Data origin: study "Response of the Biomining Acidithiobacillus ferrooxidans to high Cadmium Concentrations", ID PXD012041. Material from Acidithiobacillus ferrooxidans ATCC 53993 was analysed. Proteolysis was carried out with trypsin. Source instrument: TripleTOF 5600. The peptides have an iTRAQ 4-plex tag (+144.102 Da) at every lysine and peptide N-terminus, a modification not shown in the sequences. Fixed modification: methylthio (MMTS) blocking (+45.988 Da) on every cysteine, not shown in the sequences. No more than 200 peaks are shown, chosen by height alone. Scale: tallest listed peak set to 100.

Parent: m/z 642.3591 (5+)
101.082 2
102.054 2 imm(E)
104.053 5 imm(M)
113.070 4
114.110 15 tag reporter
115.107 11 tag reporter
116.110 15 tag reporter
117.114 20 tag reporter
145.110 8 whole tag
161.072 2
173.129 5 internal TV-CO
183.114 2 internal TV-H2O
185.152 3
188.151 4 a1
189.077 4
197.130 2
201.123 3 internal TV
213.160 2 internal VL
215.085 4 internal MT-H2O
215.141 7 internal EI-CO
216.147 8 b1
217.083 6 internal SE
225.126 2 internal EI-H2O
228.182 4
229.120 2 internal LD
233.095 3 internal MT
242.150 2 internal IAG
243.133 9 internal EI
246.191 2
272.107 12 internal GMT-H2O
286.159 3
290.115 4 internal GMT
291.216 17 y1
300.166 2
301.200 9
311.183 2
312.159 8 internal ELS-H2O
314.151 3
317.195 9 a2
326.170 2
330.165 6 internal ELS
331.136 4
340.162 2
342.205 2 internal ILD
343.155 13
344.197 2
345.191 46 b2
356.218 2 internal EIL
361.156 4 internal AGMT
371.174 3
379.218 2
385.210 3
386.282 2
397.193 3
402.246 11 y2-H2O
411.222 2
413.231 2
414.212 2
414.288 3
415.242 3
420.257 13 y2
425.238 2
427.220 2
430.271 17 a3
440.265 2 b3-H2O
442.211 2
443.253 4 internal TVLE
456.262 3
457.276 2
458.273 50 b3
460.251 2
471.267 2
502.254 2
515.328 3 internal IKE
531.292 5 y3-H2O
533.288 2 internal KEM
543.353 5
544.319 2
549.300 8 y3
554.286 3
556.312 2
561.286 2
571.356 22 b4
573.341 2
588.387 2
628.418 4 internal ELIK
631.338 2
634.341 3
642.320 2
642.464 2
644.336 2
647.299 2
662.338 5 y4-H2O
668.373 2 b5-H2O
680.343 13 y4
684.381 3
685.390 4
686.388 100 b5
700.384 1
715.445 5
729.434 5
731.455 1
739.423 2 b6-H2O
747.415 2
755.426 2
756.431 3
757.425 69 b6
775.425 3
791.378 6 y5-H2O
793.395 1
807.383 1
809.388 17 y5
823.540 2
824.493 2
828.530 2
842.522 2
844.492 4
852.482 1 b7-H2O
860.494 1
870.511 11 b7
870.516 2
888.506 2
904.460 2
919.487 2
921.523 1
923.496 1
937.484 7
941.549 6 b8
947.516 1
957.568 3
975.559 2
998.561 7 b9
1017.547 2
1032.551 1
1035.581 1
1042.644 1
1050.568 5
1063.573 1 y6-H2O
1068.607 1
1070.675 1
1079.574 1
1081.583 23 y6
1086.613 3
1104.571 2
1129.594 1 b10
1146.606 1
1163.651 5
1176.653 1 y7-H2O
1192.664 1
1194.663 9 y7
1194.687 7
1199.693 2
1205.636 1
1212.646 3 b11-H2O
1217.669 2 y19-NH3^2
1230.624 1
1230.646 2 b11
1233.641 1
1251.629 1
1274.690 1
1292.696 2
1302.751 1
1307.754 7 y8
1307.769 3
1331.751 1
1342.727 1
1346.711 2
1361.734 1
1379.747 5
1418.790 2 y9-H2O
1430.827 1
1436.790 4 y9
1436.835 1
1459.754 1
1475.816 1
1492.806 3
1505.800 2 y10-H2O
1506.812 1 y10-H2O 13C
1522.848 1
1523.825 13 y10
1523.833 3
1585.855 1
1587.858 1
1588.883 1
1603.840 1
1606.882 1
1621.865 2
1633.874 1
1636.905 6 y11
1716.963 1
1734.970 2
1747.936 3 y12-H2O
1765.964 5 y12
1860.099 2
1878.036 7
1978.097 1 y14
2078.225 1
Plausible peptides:
* AEILDAIAGMTVLELSELIKEMEEK - confident
Mods: only the fixed ones
Elemental formula: C133[13C]9H243N30[15N]3O45S2
Calculated monoisotopic mass: 3206.7395 Da
Precursor mass error: +6.1 ppm
Cleavages seen: 23 of 24
Source protein: Large ribosomal subunit protein bL12 (rplL, B5ELX1)
Protein positions: 6-30
Organism: Acidithiobacillus ferrooxidans
Order taken from the database: V12-L13